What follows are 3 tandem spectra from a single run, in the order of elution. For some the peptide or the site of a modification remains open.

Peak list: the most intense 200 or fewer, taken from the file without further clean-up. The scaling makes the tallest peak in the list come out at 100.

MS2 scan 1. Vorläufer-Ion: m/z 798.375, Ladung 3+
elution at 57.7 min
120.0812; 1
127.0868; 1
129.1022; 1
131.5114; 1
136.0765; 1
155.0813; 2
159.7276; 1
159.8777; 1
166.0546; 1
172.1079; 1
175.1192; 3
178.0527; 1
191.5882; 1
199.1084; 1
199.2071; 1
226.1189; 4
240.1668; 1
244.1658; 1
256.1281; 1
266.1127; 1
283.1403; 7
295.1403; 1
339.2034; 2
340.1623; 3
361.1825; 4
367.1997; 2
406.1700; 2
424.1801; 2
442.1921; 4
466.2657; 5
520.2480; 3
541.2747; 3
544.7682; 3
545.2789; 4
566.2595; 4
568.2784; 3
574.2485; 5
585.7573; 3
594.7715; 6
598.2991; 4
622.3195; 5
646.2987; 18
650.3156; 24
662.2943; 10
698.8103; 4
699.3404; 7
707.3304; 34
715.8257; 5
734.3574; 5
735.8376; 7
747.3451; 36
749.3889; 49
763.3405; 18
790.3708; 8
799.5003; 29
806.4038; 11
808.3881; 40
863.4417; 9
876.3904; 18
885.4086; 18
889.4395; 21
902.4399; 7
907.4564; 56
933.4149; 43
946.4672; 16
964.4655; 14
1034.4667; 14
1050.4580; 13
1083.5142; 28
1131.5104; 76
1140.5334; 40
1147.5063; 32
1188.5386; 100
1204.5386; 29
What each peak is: 175.1192 -> y1; 361.1825 -> y3; 295.1403 -> y5++; 646.2987 -> y6; 747.3451 -> y7; 876.3904 -> y8; 933.4149 -> y9; 1034.4667 -> y10; 1131.5104 -> y11; 566.2595 -> y11++; 1188.5386 -> y12; 594.7715 -> y12++; 442.1921 -> b5; 808.3881 -> b9; 907.4564 -> b10; 964.4655 -> b11; 585.7573 -> y12-H2O++; 424.1801 -> b5-H2O; 790.3708 -> b9-H2O; 889.4395 -> b10-H2O; 946.4672 -> b11-H2O; 127.0868 -> int GP-CO; 155.0813 -> int GP; 199.1084 -> int PT; 256.1281 -> int GPT; 283.1403 -> int QGP; 367.1997 -> int PP[Oxidation]GV; 466.2657 -> int PP[Oxidation]GVV
Possible sequences:
1. TGP[Oxidation]P[Oxidation]GPP[Oxidation]GVVGP[Oxidation]QGPTGETGPMGER 0.65

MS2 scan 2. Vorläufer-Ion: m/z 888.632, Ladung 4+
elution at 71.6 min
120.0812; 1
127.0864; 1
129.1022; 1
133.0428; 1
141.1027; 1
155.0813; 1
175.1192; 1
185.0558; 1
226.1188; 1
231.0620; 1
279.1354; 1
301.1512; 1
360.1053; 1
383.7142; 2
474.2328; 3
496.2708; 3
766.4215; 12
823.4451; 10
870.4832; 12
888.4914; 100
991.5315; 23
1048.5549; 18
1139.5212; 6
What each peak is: 175.1192 -> y1; 766.4215 -> y8; 383.7142 -> y8++; 823.4451 -> y9; 991.5315 -> y11; 496.2708 -> y11++; 1048.5549 -> y12; 231.0620 -> b2; 360.1053 -> b3; 127.0864 -> int GP-CO; 155.0813 -> int GP; 226.1188 -> int GPA; 133.0428 -> imm(C(cam))
Possible sequences:
1. DDESC[Carbamidomethyl]PDLPHSC[Carbamidomethyl]SC[Carbamidomethyl]SETNEVALGPAGPP[Oxidation]GGPGLR 0.20
2. DDESC[Carbamidomethyl]PDLPHSC[Carbamidomethyl]SC[Carbamidomethyl]SETNEVALGPAGPPGGP[Oxidation]GLR 0.20

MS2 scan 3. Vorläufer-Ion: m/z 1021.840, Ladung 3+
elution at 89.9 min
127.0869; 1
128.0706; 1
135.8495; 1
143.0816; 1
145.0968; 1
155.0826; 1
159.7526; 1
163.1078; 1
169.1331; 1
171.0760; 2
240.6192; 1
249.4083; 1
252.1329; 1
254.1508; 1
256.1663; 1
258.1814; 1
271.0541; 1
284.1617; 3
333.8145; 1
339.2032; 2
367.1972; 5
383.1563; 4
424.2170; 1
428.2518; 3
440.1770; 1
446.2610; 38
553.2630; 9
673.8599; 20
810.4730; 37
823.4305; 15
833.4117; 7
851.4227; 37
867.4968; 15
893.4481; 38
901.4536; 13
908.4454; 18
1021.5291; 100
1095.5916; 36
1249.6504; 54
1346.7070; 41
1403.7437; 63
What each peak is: 810.4730 -> y8; 867.4968 -> y9; 1095.5916 -> y11; 1249.6504 -> y13; 1346.7070 -> y14; 673.8599 -> y14++; 1403.7437 -> y15; 893.4481 -> y19++; 284.1617 -> b3; 851.4227 -> b9; 908.4454 -> b10; 833.4117 -> b9-H2O; 256.1663 -> a3; 823.4305 -> a9; 127.0869 -> int GP-CO; 143.0816 -> int P[Oxidation]G-CO; 155.0826 -> int GP; 171.0760 -> int P[Oxidation]G; 252.1329 -> int GPP; 254.1508 -> int GPV; 367.1972 -> int P[Oxidation]GPV; 383.1563 -> int P[Oxidation]GPD; 424.2170 -> int P[Oxidation]GPVG; 440.1770 -> int P[Oxidation]GPDG; 553.2630 -> int P[Oxidation]GPVGE
Possible sequences:
1. GIP[Oxidation]GPVGEQGLP[Oxidation]GSP[Oxidation]GPDGPPGPMGPP[Oxidation]GLP[Oxidation]GLK 0.35

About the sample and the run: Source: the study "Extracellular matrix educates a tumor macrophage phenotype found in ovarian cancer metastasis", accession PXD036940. The biological material was derived from Homo sapiens. Sample conditions: clinical group: ovarian cancer metastasis; extract: ECM enrichment, urea solubilization, trypsin digest. Protease used: trypsin. Instrument used: Q Exactive.